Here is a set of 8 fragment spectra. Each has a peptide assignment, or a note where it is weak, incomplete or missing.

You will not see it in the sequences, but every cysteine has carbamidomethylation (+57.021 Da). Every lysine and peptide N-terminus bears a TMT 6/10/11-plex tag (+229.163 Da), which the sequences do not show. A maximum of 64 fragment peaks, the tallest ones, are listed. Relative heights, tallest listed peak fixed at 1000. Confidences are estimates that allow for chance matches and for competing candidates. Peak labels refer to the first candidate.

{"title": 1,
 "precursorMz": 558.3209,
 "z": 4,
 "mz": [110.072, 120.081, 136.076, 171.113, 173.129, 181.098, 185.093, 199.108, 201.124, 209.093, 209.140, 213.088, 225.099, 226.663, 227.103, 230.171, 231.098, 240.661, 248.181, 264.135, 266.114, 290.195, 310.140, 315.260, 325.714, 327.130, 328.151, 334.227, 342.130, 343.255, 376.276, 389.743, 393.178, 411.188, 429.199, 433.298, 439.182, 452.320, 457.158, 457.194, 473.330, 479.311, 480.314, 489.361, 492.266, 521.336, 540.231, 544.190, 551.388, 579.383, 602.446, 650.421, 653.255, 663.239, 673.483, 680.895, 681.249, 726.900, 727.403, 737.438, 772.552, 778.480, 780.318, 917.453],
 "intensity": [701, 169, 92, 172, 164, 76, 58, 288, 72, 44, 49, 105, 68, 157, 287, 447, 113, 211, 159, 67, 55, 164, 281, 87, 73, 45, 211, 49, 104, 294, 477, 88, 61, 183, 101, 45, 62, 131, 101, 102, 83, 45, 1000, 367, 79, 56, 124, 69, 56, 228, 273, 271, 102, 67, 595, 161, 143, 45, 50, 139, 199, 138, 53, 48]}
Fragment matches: 376.276 -> y_1, 489.361 -> y_2, 602.446 -> y_3, 673.483 -> y_4, 772.552 -> y_5, 726.900 -> y_11 2+, 343.255 -> b_1, 480.314 -> b_2, 240.661 -> b_2 2+, 579.383 -> b_3, 290.195 -> b_3 2+, 650.421 -> b_4, 325.714 -> b_4 2+, 778.480 -> b_5, 389.743 -> b_5 2+, 315.260 -> a_1, 452.320 -> a_2, 551.388 -> a_3, 171.113 -> internal VA, 199.108 -> internal PE-CO, 209.093 -> internal PE-H2O, 225.099 -> internal SH, 227.103 -> internal PE, 342.130 -> internal PEN[Deamidated], 457.158 -> internal PEN[Deamidated]D, 544.190 -> internal PEN[Deamidated]DS, 681.249 -> internal PEN[Deamidated]DSH, 110.072 -> H immonium, 230.171 -> cleaved tag, 727.403 -> y_11 2+ iso1
Suggested sequence: LHVAQPEN[Deamidated]DSHVALLK
Confidence in the match: 0.99
Formula: C94[13C]8H166N24[15N]2O29 | Calculated mass: 2229.2523 Da | Precursor mass error: +1.0 ppm | Protein match: GPI inositol-deacylase (Pgap1, Q3UUQ7)

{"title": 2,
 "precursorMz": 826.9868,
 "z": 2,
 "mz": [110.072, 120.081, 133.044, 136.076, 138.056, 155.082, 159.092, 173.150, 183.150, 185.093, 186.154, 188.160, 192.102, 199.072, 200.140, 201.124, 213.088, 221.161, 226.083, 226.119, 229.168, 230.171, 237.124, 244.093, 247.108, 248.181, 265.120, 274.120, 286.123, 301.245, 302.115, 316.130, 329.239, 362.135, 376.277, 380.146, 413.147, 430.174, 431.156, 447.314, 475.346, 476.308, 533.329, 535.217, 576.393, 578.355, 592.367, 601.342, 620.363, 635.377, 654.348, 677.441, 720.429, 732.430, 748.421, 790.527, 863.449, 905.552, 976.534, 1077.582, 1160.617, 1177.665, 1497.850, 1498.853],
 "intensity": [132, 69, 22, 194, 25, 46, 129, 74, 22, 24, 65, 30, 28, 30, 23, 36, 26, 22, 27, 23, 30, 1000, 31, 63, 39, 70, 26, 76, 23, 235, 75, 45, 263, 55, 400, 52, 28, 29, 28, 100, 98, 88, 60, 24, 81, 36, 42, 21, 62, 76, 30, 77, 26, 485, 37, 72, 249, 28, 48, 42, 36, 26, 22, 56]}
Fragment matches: 376.277 -> y_1, 475.346 -> y_2, 576.393 -> y_3, 677.441 -> y_4, 790.527 -> y_5, 905.552 -> y_6, 1177.665 -> y_9, 329.239 -> b_1, 476.308 -> b_2, 533.329 -> b_3, 620.363 -> b_4, 748.421 -> b_5, 863.449 -> b_6, 976.534 -> b_7, 1077.582 -> b_8, 1160.617 -> b_9-H2O, 301.245 -> a_1, 592.367 -> a_4, 720.429 -> a_5, 120.081 -> F immonium, 230.171 -> cleaved tag
Suggested sequence: VFGSQN[Deamidated]LTTVK
Confidence in the match: 0.99
Formula: C69[13C]8H127N15[15N]2O22 | Calculated mass: 1651.9551 Da | Precursor mass error: +2.4 ppm | Protein match: Hypoxia up-regulated protein 1 (Hyou1, Q9JKR6)

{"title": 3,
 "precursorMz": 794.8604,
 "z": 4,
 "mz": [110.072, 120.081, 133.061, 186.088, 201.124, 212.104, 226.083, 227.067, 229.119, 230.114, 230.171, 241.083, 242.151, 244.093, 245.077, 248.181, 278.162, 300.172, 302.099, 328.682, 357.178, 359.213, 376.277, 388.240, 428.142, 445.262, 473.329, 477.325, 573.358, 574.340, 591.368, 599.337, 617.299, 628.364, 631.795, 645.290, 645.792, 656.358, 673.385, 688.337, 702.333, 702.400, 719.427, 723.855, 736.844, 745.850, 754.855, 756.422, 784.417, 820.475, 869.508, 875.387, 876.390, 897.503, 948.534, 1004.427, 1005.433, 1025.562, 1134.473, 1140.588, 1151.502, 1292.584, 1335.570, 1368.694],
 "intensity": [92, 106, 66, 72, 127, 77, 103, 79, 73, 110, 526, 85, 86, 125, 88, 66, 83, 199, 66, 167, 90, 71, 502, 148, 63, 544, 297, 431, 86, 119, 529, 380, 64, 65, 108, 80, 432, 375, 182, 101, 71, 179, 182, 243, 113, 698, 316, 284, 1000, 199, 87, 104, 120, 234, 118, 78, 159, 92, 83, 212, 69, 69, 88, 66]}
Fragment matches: 376.277 -> y_1, 477.325 -> y_2, 591.368 -> y_3, 719.427 -> y_4, 820.475 -> y_5, 948.534 -> y_7, 388.240 -> b_2, 445.262 -> b_3, 599.337 -> b_5, 656.358 -> b_6, 784.417 -> b_7, 897.503 -> b_8, 1025.562 -> b_9, 1140.588 -> b_10, 1368.694 -> b_12, 573.358 -> y_3-H2O, 574.340 -> y_3-NH3, 702.400 -> y_4-NH3, 628.364 -> a_6, 756.422 -> a_7, 869.508 -> a_8, 186.088 -> internal GQ, 201.124 -> internal DL-CO, 212.104 -> internal GPG, 227.067 -> internal DE-H2O, 229.119 -> internal DL, 230.114 -> internal TQ, 242.151 -> internal QL, 244.093 -> internal QD, 245.077 -> internal DE, 302.099 -> internal DEG, 357.178 -> internal LQD, 230.171 -> cleaved tag
Suggested sequence: GTGPGGQLQDLDCS[Phospho]SSDDEGATQNTK
Confidence in the match: 0.35
Also possible: GTGPGGQLQDLDCSS[Phospho]SDDEGATQNTK - 0.30; GTGPGGQLQDLDCSSS[Phospho]DDEGATQNTK - 0.30
Positional isomers that this scan does not fully resolve.
Protein match: Signal recognition particle receptor subunit alpha (Srpra, Q9DBG7)

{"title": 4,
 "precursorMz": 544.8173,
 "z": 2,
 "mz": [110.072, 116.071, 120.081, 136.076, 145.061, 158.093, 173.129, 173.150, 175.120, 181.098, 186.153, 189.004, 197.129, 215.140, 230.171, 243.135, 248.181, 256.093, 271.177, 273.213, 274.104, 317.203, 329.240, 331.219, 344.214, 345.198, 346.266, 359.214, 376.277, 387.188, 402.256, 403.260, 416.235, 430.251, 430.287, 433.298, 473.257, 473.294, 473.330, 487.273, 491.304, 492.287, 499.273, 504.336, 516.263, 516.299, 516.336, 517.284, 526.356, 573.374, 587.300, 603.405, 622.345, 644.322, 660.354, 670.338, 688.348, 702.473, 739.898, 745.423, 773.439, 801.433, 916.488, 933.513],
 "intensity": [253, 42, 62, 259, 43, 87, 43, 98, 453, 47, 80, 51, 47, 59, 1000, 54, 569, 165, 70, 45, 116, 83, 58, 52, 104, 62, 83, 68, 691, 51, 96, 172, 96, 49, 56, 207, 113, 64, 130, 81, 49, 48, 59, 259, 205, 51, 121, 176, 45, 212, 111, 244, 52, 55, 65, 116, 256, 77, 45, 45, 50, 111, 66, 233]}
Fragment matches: 175.120 -> y_1, 573.374 -> y_5, 745.423 -> y_7, 344.214 -> b_1, 516.263 -> b_3, 587.300 -> b_4, 688.348 -> b_5, 801.433 -> b_6, 158.093 -> y_1-NH3, 271.177 -> y_2-NH3, 670.338 -> b_5-H2O, 660.354 -> a_5, 773.439 -> a_6, 230.171 -> cleaved tag
Suggested sequence: NGN[Deamidated]ATLLR
Confidence in the match: 0.90
Also possible: N[Deamidated]GNATLLR - 0.10
Positional isomers that this scan does not fully resolve.
Formula: C43[13C]4H82N13[15N]O15 | Calculated mass: 1087.6189 Da | Precursor mass error: +1.1 ppm

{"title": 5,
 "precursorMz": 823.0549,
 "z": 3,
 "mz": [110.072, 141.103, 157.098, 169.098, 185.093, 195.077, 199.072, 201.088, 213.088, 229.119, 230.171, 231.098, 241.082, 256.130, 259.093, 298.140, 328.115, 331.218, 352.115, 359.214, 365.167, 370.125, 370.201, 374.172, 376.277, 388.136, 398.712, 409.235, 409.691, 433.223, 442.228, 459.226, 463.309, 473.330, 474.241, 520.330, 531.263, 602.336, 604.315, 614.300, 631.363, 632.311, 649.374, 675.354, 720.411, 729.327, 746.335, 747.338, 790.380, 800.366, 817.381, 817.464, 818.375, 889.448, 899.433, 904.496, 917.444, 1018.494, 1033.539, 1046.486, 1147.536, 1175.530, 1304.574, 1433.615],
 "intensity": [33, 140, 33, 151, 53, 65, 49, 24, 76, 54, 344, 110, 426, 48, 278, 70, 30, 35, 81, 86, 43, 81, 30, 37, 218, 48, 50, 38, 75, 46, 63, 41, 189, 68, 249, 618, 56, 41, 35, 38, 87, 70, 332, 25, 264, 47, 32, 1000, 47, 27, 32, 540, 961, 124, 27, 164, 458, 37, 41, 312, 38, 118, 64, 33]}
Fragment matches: 376.277 -> y_1, 463.309 -> y_2, 520.330 -> y_3, 649.374 -> y_4, 720.411 -> y_5, 817.464 -> y_6, 409.235 -> y_6 2+, 904.496 -> y_7, 1033.539 -> y_8, 359.214 -> b_1, 474.241 -> b_2, 531.263 -> b_3, 632.311 -> b_4, 747.338 -> b_5, 818.375 -> b_6, 917.444 -> b_7, 1046.486 -> b_8, 1175.530 -> b_9, 1304.574 -> b_10, 1433.615 -> b_11, 631.363 -> y_4-H2O, 614.300 -> b_4-H2O, 729.327 -> b_5-H2O, 800.366 -> b_6-H2O, 899.433 -> b_7-H2O, 331.218 -> a_1, 604.315 -> a_4, 790.380 -> a_6, 889.448 -> a_7, 1018.494 -> a_8, 1147.536 -> a_9, 141.103 -> internal PA-CO, 157.098 -> internal SP-CO, 169.098 -> internal PA, 185.093 -> internal SP, 201.088 -> internal AE, 229.119 -> internal VQ[Deamidated], 231.098 -> internal Q[Deamidated]E-CO, 241.082 -> internal Q[Deamidated]E-H2O, 256.130 -> internal SPA, 259.093 -> internal Q[Deamidated]E, 298.140 -> internal PAE, 370.125 -> internal Q[Deamidated]EE-H2O, 388.136 -> internal Q[Deamidated]EE, 230.171 -> cleaved tag
Suggested sequence: EN[Deamidated]GTDAVQ[Deamidated]EEEESPAEGSK with an M+1 precursor
Confidence in the match: 0.99
Formula: C95[13C]8H162N22[15N]2O45 | Calculated mass: 2465.1335 Da | Protein match: Hypoxia up-regulated protein 1 (Hyou1, Q9JKR6)

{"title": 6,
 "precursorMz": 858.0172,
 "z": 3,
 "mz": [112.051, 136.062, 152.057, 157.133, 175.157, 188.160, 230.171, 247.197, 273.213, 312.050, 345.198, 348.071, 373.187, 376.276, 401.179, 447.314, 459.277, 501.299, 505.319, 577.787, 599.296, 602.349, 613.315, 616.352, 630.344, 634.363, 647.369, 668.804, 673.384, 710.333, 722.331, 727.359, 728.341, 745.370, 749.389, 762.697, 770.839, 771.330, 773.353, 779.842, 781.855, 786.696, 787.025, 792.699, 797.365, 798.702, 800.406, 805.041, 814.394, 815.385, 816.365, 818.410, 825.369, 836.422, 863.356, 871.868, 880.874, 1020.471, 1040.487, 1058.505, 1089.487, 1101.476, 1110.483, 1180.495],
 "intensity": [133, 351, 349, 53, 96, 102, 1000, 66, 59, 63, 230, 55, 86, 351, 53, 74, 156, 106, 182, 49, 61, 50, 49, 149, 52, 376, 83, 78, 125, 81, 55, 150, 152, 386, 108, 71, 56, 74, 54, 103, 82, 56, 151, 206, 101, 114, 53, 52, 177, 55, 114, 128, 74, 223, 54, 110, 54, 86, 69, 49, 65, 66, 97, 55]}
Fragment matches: 376.276 -> y_1, 505.319 -> y_2, 634.363 -> y_3, 749.389 -> y_4, 345.198 -> b_1, 501.299 -> b_2, 630.344 -> b_3, 745.370 -> b_4, 373.187 -> b_4 2+, 616.352 -> y_3-H2O, 818.410 -> y_5-H3PO4, 1020.471 -> y_7-H3PO4, 1180.495 -> y_8-H3PO4, 668.804 -> y_9-H3PO4 2+, 781.855 -> y_11-H3PO4 2+, 613.315 -> b_3-NH3, 727.359 -> b_4-H2O, 728.341 -> b_4-NH3, 814.394 -> b_5-H3PO4, 1040.487 -> b_7-H3PO4, 722.331 -> b_10-H3PO4 2+, 779.842 -> b_11-H3PO4 2+, 602.349 -> a_3, 401.179 -> internal RED, 230.171 -> cleaved tag, 815.385 -> b_5-H3PO4 iso1
Suggested sequence: DREDS[Phospho]PERCSDS[Phospho]DEEK
Confidence in the match: 0.95
Formula: C89[13C]8H158N26[15N]2O47P2S | Calculated mass: 2571.0239 Da | Precursor mass error: +2.3 ppm | Protein match: Clathrin interactor 1 (Clint1, Q99KN9)

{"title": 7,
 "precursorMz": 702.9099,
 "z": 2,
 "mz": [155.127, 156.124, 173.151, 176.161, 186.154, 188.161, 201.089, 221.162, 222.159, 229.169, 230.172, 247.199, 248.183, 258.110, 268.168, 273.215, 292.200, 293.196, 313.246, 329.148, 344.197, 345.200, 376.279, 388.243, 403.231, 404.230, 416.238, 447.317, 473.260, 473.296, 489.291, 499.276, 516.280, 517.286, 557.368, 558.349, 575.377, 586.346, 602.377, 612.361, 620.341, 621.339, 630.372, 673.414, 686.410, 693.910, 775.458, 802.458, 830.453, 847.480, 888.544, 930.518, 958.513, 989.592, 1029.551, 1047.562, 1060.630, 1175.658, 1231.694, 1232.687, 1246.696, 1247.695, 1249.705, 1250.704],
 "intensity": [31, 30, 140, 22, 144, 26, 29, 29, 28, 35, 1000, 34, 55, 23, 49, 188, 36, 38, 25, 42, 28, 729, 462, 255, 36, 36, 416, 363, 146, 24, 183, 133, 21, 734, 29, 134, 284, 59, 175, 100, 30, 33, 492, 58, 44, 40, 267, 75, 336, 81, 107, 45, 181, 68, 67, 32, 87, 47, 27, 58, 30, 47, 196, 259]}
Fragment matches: 376.279 -> y_1, 447.317 -> y_2, 575.377 -> y_3, 775.458 -> y_5, 888.544 -> y_6, 989.592 -> y_7, 1060.630 -> y_8, 345.200 -> b_1, 416.238 -> b_2, 517.286 -> b_3, 630.372 -> b_4, 830.453 -> b_6, 958.513 -> b_7, 1029.551 -> b_8, 557.368 -> y_3-H2O, 558.349 -> y_3-NH3, 686.410 -> y_4-H2O, 344.197 -> y_4-NH3 2+, 499.276 -> b_3-H2O, 612.361 -> b_4-H2O, 489.291 -> a_3, 602.377 -> a_4, 802.458 -> a_6, 930.518 -> a_7, 693.910 -> precursor-H2O 2+, 201.089 -> internal AE, 258.110 -> internal EQ, 329.148 -> internal AEQ, 230.172 -> cleaved tag
Suggested sequence: N[Deamidated]ATLAEQAK
Confidence in the match: 0.99
Formula: C55[13C]8H107N13[15N]2O20 | Calculated mass: 1403.8026 Da | Precursor mass error: +1.9 ppm | Protein match: Hypoxia up-regulated protein 1 (Hyou1, Q9JKR6)

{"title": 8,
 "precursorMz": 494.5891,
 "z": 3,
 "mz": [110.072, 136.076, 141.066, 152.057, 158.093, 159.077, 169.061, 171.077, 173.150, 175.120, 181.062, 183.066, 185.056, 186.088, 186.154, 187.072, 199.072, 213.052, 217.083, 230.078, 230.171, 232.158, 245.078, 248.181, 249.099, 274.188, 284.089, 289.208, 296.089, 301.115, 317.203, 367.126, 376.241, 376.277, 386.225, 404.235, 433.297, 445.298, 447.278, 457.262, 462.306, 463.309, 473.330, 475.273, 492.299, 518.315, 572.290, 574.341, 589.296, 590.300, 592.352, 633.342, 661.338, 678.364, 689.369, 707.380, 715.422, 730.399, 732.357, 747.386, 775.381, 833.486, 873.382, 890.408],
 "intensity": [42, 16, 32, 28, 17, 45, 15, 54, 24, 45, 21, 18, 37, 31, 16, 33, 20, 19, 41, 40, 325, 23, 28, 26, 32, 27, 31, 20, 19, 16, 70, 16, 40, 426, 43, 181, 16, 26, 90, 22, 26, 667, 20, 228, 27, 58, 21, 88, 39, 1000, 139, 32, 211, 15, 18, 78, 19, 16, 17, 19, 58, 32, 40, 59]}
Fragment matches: 376.277 -> y_1, 463.309 -> y_2, 232.158 -> y_2 2+, 592.352 -> y_3, 707.380 -> y_4, 317.203 -> b_1, 404.235 -> b_2, 475.273 -> b_3, 590.300 -> b_4, 661.338 -> b_5, 775.381 -> b_6, 890.408 -> b_7, 445.298 -> y_2-H2O, 574.341 -> y_3-H2O, 689.369 -> y_4-H2O, 386.225 -> b_2-H2O, 457.262 -> b_3-H2O, 572.290 -> b_4-H2O, 873.382 -> b_7-NH3, 289.208 -> a_1, 376.241 -> a_2, 447.278 -> a_3, 633.342 -> a_5, 747.386 -> a_6, 141.066 -> internal SA-H2O, 158.093 -> internal AN-CO, 159.077 -> internal SA, 186.088 -> internal AN, 187.072 -> internal AD, 199.072 -> internal ES-H2O, 217.083 -> internal ES, 230.078 -> internal NN[Deamidated], 245.078 -> internal N[Deamidated]E, 301.115 -> internal DAN, 230.171 -> cleaved tag
Suggested sequence: SSADANN[Deamidated]ESK
Confidence in the match: 0.99
Formula: C54[13C]8H102N14[15N]2O25 | Calculated mass: 1480.7411 Da | Precursor mass error: +2.9 ppm | Protein match: Carboxypeptidase D (Cpd, O89001)

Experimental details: organism=Mus musculus.